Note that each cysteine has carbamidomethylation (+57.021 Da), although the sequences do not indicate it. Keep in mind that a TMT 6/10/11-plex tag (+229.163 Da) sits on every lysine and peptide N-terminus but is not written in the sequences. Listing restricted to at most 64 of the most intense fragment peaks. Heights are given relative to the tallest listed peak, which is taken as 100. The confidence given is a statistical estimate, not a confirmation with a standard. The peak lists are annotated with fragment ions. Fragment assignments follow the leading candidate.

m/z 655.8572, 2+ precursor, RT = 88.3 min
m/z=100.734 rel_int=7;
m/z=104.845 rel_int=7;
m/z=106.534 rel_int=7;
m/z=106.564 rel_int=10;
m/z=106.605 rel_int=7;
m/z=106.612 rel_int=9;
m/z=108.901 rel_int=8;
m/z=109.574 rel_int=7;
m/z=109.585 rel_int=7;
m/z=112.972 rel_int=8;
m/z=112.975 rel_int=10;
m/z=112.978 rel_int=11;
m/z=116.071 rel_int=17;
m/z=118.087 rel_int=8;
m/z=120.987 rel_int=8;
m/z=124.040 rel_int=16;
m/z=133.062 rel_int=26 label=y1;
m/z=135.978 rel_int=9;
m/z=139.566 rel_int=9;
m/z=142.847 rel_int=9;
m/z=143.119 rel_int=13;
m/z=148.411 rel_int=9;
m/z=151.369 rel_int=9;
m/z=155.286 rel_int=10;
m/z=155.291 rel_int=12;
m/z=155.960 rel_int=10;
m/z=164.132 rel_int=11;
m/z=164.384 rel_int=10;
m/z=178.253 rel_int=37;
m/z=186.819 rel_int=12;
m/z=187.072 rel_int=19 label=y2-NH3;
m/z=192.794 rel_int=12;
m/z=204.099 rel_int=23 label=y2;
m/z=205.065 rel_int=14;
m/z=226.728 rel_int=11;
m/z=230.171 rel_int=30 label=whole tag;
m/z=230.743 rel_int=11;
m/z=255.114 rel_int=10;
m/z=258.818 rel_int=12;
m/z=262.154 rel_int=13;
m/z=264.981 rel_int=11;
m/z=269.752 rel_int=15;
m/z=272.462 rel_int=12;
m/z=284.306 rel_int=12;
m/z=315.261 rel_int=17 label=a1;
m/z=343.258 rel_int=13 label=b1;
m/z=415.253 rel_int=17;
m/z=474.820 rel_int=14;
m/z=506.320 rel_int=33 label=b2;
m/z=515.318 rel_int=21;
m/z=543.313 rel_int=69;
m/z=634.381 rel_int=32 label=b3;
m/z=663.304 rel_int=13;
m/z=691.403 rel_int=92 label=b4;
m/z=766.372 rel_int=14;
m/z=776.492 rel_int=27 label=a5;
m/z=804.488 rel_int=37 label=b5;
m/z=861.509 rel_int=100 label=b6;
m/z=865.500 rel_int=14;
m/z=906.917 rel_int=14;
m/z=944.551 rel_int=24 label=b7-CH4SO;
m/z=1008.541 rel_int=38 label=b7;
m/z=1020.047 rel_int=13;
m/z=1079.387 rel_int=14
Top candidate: LYQGIGM[Oxidation]VAN (confidence 99%)
Mods: oxidation on M7
Theoretical neutral mass: 1309.6903 Da
Mass error: +7.3 ppm
Intensity explained: 44%
Bond coverage: 9 of 9
Specificity: one end was not made by the enzyme
Order not fixed by the main ion series: none

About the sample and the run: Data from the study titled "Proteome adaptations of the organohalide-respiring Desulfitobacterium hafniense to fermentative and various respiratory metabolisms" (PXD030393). Sample: Desulfitobacterium hafniense DCB-2. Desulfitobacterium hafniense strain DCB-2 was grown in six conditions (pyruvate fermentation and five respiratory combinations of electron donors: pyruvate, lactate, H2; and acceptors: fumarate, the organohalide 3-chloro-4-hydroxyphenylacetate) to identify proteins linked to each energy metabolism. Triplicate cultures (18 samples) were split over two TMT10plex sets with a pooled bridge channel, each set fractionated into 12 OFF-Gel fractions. Recorded for this sample: strain: DCB-2; material: cells; extract: OFF-Gel peptide fraction; fraction: 08. The protein sample was treated with trypsin for digestion. MS2 spectra: HCD, acquired on Orbitrap Fusion Lumos.